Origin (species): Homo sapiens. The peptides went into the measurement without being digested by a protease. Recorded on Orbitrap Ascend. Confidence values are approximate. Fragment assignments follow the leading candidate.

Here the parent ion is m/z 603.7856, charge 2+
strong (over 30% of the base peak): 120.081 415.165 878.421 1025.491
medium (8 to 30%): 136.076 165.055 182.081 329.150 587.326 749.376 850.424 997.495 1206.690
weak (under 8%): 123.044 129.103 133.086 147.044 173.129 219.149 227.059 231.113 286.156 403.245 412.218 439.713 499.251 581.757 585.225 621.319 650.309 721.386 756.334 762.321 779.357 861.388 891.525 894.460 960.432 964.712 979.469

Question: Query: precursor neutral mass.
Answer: 1205.557 Da, from (m/z − 1.00728) × 2.

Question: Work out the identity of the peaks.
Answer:
* 182.081 = y1 +Y
* 329.150 = y2 +F
* 960.432 = y7
* 403.245 = b3 +VFR
* 621.319 = b5 +SM
* 749.376 = b6 +Q
* 878.421 = b7 +E
* 439.713 = b7^2
* 1025.491 = b8 +F
* 861.388 = b7-17
* 219.149 = a2
* 721.386 = a6
* 850.424 = a7
* 997.495 = a8
* 120.081 = Imm-F
* 136.076 = Imm-Y

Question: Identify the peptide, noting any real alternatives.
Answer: VFRSMQEFY, 0.99

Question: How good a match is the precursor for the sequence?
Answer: m/z calculated: 603.7842. Resulting error: +2.3 ppm.

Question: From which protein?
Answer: Adenosine deaminase 2 (ADA2, Q9NZK5), residues 228 to 236.